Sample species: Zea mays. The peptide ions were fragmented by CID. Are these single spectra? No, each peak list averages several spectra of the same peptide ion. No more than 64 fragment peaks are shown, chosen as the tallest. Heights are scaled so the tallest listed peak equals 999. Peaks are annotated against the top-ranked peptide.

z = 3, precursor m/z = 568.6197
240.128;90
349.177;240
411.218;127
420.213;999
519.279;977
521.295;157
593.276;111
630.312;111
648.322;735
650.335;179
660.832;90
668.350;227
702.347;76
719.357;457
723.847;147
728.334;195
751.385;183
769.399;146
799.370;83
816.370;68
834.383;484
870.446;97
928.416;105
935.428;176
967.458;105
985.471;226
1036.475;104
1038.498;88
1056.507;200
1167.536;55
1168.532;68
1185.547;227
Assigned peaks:
- 349.18: y3 +SSR
- 420.21: y4 +A
- 519.28: y5 +V
- 648.32: y6 +E
- 719.36: y7 +A
- 834.38: y8 +D
- 935.43: y9 +T
- 1036.48: y10 +T
- 723.85: y14++
- 668.35: b6
- 769.40: b7 +T
- 870.45: b8 +T
- 985.47: b9 +D
- 1056.51: b10 +A
- 1185.55: b11 +E
- 593.28: b11++
- 630.31: y6-H2O
- 816.37: y8-H2O
- 240.13: b2-H2O
- 521.30: b5-H2O
- 650.34: b6-H2O
- 751.39: b7-H2O
- 967.46: b9-H2O
- 1038.50: b10-H2O
- 1167.54: b11-H2O
- 411.22: internal PALE
- 1168.53: b11-H2O M+1
Possible sequences:
- EKPALETTDAEVASSR | 0.99
Modified residues: none
Molecular formula: C70H118N20O29
Intensity explained: 93%
Stretches of unproven order: E1-K2, P3-E6, S14-R16